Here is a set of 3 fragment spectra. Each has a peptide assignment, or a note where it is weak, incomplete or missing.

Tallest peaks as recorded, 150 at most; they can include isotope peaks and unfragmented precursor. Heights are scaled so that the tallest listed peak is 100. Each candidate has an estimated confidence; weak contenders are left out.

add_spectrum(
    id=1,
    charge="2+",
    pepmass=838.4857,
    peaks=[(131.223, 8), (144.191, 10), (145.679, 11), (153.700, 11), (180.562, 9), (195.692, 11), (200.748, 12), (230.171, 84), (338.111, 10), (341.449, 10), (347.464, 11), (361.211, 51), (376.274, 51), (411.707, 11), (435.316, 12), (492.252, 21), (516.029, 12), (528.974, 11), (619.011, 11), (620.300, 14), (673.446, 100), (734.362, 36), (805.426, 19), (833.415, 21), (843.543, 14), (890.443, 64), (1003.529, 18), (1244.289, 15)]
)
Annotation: 230.171 cleaved tag, 361.211 b_1, 376.274 y_1, 492.252 b_2, 620.300 b_3, 673.446 y_4, 734.362 b_5, 805.426 a_6, 833.415 b_6, 843.543 y_6, 890.443 b_7, 1003.529 b_8
ID: [TMT6plex]-MMQGGVGIPSIK[TMT6plex] (confidence 0.99)
PTMs: a TMT 6/10/11-plex tag on the N-terminus and a TMT 6/10/11-plex tag on K12; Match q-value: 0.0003; Species: Homo sapiens

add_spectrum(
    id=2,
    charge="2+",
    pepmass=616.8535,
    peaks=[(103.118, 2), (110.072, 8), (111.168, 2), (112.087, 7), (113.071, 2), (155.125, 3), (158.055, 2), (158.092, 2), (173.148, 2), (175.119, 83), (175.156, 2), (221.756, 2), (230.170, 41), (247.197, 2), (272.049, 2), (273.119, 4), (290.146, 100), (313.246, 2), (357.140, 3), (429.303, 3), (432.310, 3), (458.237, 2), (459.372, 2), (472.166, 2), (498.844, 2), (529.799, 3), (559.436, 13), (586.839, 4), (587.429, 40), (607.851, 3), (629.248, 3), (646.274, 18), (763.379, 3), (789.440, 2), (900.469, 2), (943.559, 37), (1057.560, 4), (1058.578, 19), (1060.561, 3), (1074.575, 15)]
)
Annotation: 112.087 Imm-R-NH3, 158.092 y_1-NH3, 175.119 y_1, 230.170 cleaved tag, 273.119 y_2-NH3, 290.146 y_2, 357.140 int(PSGD), 472.166 int(PSGDD), 529.799 b_6^2, 559.436 a_1, 587.429 b_1, 607.851 parent-H2O^2, 629.248 y_6-NH3, 646.274 y_6, 943.559 b_5, 1058.578 b_6
ID: [TMT6plex]-K[TMT6plex]PSGDDR (confidence 0.50)

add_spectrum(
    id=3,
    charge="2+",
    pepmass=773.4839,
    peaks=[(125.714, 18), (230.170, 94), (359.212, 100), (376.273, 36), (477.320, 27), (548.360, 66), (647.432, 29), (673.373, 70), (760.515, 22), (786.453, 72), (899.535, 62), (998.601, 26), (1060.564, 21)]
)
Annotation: 230.170 cleaved tag, 359.212 b_1, 376.273 y_1, 477.320 y_2, 548.360 y_3, 647.432 y_4, 673.373 b_4, 760.515 y_5, 786.453 b_5, 899.535 b_6, 998.601 b_7
ID: [TMT6plex]-EISNLLVATK[TMT6plex] (confidence 0.99)
PTMs: a TMT 6/10/11-plex tag on the N-terminus and a TMT 6/10/11-plex tag on K10; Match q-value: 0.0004; Species: Homo sapiens

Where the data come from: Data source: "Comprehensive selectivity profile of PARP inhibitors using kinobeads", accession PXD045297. The biological material was derived from Homo sapiens. enzyme=trypsin.